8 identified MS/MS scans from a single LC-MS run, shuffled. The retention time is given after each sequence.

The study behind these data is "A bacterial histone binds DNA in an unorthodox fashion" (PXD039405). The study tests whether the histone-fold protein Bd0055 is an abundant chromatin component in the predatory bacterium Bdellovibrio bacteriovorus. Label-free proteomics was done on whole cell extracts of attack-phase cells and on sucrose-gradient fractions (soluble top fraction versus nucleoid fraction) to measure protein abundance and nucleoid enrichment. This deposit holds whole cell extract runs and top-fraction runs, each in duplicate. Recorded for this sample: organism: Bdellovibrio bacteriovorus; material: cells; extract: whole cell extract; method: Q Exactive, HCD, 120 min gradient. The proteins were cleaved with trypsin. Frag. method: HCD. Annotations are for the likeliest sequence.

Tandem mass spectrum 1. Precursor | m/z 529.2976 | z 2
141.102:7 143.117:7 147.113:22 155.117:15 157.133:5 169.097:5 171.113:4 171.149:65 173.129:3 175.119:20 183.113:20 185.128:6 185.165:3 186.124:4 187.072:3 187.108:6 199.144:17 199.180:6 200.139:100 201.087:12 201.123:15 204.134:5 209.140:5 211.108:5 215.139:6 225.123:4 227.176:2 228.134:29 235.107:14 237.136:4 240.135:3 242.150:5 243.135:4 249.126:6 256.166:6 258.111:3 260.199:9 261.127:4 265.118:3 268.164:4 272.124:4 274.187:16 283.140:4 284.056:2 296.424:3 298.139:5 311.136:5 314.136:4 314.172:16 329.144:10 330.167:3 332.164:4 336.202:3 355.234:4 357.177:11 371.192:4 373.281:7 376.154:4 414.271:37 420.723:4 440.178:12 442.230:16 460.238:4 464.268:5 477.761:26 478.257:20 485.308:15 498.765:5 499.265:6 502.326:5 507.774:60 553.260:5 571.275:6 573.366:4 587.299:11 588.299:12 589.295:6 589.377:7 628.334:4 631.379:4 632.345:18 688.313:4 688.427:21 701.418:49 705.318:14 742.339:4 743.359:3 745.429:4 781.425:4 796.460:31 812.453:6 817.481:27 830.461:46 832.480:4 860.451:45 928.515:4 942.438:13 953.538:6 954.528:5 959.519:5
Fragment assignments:
147.113	y1
200.139	a2
211.108	b2-NH3
228.134	b2
258.111	EGA internal
260.199	y2
272.124	AAE internal
314.172	AEL internal
329.144	EGAA internal
357.177	b3
371.192	LEGA internal
373.281	y3
502.326	y4
573.366	y5
701.418	y7
812.453	y8-H2O
830.461	y8
Best hit: NLEGAAELIK
Estimated confidence: near certain, 99%
Retention time: 87.8 min

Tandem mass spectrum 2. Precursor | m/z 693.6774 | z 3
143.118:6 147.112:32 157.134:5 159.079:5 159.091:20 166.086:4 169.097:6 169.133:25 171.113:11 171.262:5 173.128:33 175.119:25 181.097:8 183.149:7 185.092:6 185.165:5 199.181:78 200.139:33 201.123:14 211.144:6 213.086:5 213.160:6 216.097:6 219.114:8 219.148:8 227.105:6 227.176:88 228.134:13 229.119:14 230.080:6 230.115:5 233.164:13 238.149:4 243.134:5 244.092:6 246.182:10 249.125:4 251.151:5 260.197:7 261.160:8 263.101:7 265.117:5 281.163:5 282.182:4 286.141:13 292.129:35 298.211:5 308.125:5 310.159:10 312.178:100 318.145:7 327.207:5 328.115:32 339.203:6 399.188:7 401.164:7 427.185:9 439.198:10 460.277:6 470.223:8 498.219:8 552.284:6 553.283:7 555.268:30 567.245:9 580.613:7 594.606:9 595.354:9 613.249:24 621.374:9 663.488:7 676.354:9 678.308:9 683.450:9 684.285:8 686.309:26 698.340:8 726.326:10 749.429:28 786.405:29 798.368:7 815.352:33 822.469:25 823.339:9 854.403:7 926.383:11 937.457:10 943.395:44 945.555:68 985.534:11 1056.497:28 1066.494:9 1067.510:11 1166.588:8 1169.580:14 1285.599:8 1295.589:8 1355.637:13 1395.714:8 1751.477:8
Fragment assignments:
175.119	y1
199.181	a2
227.176	b2
244.092	GAD internal
282.182	LAP internal
286.141	DVA internal
298.211	b3
312.178	y2
328.115	PDD internal
401.164	DDVA internal
427.185	PDDV internal
498.219	PDDVA internal
555.268	y5
594.606	y16 3+
613.249	PDDVAD internal
686.309	y6
815.352	y7
926.383	y8-NH3
943.395	y8
1056.497	y9
1169.580	y10
1355.637	y12
Best hit: LLAPDDVADLIQEMGADHR
Estimated confidence: near certain, 99%
Retention time: 133.2 min

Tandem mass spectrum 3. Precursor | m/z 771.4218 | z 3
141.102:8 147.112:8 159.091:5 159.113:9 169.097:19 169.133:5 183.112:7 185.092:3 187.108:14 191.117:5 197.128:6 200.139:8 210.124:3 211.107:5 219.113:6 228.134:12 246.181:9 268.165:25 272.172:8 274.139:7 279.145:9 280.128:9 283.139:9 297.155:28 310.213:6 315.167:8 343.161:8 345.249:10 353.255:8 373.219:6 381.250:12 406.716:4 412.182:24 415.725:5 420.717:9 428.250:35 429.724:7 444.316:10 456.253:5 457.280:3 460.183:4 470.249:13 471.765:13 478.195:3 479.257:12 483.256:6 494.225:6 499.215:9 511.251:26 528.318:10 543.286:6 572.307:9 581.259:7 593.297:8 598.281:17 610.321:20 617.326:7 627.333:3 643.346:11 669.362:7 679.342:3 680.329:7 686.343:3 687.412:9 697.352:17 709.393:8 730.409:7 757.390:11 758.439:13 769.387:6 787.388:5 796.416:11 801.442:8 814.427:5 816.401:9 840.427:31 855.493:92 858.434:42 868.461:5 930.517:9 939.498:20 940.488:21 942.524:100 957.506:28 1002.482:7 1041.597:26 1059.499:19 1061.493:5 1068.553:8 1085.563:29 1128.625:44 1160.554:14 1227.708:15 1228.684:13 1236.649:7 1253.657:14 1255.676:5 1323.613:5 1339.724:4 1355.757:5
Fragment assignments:
141.102	a2
147.112	y1
159.113	VS-CO internal
169.097	b2
169.133	PV-CO internal
185.092	SP internal
187.108	VS internal
197.128	PV internal
200.139	VQ-CO internal
228.134	VQ internal
246.181	y2
268.165	b3
274.139	SVS internal
283.139	PAN internal
297.155	NTV-H2O internal
310.213	PVI internal
315.167	NTV internal
343.161	NEV internal
345.249	y3
353.255	a4
381.250	b4
412.182	PANE internal
428.250	y8 2+
444.316	y4
457.280	PVIF internal
471.765	y9 2+
478.195	FDNT internal
511.251	PANEV internal
528.318	b5
572.307	PVIFD internal
610.321	PANEVV internal
643.346	b6
757.390	b7
758.439	y7
840.427	b8-H2O
855.493	y8
858.434	b8
939.498	b9-H2O
942.524	y9
957.506	b9
1041.597	y10
1085.563	b10
1128.625	y11
1253.657	b12-H2O
1355.757	y13
Best hit: APVIFDNTVQVSVSPANEVVVK
Estimated confidence: near certain, 98%
Retention time: 123.4 min

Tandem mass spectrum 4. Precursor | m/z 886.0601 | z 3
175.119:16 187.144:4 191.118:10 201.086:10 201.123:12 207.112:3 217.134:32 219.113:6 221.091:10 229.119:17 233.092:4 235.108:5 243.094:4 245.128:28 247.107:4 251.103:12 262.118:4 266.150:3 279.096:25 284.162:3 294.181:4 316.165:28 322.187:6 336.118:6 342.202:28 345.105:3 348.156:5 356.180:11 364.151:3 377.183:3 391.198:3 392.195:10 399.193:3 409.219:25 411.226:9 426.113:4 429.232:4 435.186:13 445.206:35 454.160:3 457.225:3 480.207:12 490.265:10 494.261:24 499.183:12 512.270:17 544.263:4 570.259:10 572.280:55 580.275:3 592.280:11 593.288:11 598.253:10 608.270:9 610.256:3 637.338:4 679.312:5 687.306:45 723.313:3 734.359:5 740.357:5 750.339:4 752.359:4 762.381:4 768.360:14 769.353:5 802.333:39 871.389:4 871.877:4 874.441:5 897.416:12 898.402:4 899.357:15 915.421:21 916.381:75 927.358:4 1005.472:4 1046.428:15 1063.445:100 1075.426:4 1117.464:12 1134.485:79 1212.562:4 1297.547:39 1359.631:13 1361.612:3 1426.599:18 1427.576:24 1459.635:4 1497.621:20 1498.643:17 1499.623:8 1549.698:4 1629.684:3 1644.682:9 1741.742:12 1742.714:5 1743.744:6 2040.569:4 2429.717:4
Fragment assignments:
175.119	y1
191.118	FA-CO internal
201.086	AE internal
207.112	YA-CO internal
217.134	FP-CO internal
219.113	FA internal
221.091	YG internal
235.108	YA internal
245.128	FP internal
251.103	a2
262.118	FN internal
279.096	b2
316.165	PFA internal
322.187	y2
336.118	DYG internal
345.105	NDD internal
348.156	FAE internal
364.151	AEY internal
377.183	YGVG internal
392.195	y3-NH3
409.219	y3
435.186	DYGV internal
445.206	PFAE internal
499.183	b4
570.259	a5
572.280	y4
598.253	b5
608.270	PFAEY internal
679.312	PFAEYA internal
687.306	y5
740.357	a7
750.339	b7-H2O
768.360	b7
802.333	y6
871.389	y14 2+
897.416	b8-H2O
899.357	y7-NH3
915.421	b8
916.381	y7
1046.428	y8-NH3
1063.445	y8
1117.464	y9-NH3
1134.485	y9
1212.562	b11-H2O
1297.547	y10
1359.631	b12
1426.599	y11
1497.621	y12
1644.682	y13
1741.742	y14
Best hit: YDYGVGLFPFAEYAFNDDYSFR
Estimated confidence: near certain, 98%
Retention time: 144.4 min

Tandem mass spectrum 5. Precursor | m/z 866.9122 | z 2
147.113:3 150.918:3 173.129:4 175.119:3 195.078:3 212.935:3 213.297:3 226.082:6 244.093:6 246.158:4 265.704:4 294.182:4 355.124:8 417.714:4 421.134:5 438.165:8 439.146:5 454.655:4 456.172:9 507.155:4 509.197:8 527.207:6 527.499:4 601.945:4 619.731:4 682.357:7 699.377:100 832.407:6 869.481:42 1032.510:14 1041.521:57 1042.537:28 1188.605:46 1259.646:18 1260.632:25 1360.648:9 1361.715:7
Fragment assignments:
175.119	y1
226.082	b2-H2O
244.093	b2
246.158	y2
355.124	b3-H2O
456.172	b4-H2O
527.207	b5-H2O
682.357	y6-NH3
699.377	y6
869.481	y8
1041.521	y10
1188.605	y11
1259.646	y12
Best hit: ENETAFGDGIPVEQAR
Estimated confidence: near certain, 99%
Retention time: 95.9 min

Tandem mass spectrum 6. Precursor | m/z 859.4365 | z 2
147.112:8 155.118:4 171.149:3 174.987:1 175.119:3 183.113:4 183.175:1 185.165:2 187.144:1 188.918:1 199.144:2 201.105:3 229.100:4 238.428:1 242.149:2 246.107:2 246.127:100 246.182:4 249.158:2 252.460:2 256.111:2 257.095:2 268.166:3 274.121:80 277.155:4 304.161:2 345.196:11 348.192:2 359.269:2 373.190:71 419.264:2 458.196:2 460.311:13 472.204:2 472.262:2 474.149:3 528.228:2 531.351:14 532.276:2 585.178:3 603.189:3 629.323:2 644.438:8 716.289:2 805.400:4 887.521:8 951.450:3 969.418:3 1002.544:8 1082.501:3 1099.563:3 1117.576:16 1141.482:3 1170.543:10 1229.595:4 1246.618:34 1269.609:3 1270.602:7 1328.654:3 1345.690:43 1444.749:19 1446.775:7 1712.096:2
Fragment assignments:
147.112	y1
171.149	VV-CO internal
199.144	VV internal
246.127	a2
246.182	y2
256.111	b2-H2O
274.121	b2
345.196	a3
359.269	y3
373.190	b3
460.311	y4
472.204	DNEI internal
472.262	b4
474.149	EDDN internal
531.351	y5
644.438	y6
887.521	y8
1002.544	y9
1099.563	y10-H2O
1117.576	y10
1229.595	y11-NH3
1246.618	y11
1328.654	y12-NH3
1345.690	y12
1444.749	y13
Best hit: C[Carbamidomethyl]LVVEDDNEIATIVK
Estimated confidence: near certain, 99%
Retention time: 116.6 min

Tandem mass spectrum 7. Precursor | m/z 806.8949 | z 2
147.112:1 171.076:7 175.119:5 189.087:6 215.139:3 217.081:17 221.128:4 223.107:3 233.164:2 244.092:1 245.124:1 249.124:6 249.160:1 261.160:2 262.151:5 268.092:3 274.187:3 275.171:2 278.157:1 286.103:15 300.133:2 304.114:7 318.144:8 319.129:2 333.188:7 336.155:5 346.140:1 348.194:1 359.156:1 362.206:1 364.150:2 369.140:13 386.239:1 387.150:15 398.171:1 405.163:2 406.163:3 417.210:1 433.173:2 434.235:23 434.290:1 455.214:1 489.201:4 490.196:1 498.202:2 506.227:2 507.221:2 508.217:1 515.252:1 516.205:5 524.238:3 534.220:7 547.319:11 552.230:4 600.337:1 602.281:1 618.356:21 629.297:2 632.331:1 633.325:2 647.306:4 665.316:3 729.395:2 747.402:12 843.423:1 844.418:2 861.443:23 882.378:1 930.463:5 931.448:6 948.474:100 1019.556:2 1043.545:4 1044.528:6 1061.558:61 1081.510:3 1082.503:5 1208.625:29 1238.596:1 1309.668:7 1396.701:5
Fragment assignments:
175.119	y1
189.087	a2
215.139	IT internal
217.081	b2
221.128	TF-CO internal
233.164	FL-CO internal
244.092	NE internal
245.124	y2-NH3
249.124	TF internal
261.160	FL internal
262.151	y2
286.103	b3-H2O
304.114	b3
318.144	STF-H2O internal
333.188	y3
336.155	STF internal
348.194	FLS internal
362.206	TFL internal
387.150	b4-H2O
405.163	b4
417.210	y4-NH3
434.235	y4
524.238	a5
534.220	b5-H2O
547.319	y5
552.230	b5
618.356	y6
647.306	b6-H2O
665.316	b6
729.395	y7-H2O
747.402	y7
844.418	y8-NH3
861.443	y8
930.463	y9-H2O
931.448	y9-NH3
948.474	y9
1043.545	y10-H2O
1044.528	y10-NH3
1061.558	y10
1208.625	y11
1309.668	y12
1396.701	y13
Best hit: TDSTFLSNEAITASR
Estimated confidence: near certain, 99%
Retention time: 96.6 min

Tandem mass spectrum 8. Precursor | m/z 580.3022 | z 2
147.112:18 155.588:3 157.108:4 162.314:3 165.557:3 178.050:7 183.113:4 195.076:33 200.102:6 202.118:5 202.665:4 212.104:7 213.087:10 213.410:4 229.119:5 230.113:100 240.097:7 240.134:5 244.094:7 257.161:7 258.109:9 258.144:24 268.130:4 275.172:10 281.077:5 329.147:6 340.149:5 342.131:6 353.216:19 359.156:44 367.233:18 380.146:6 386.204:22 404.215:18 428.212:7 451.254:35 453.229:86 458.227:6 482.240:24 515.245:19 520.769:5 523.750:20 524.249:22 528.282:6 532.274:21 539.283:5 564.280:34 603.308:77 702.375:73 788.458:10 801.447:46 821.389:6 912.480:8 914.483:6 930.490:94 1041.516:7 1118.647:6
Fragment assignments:
147.112	y1
200.102	AQ internal
202.118	a2
212.104	b2-H2O
213.087	b2-NH3
229.119	EV internal
230.113	b2
240.097	QE-H2O internal
257.161	y2-H2O
258.109	QE internal
258.144	y2-NH3
275.172	y2
329.147	AQE internal
342.131	b3-NH3
359.156	b3
386.204	y3-H2O
404.215	y3
428.212	VAQE internal
458.227	b4
515.245	y4-NH3
520.769	y9-H2O 2+
532.274	y4
539.283	b5-H2O
603.308	y5
702.375	y6
801.447	y7
912.480	y8-H2O
930.490	y8
1041.516	y9-NH3
Best hit: TQEVVAQEQK
Estimated confidence: near certain, 99%
Retention time: 37.2 min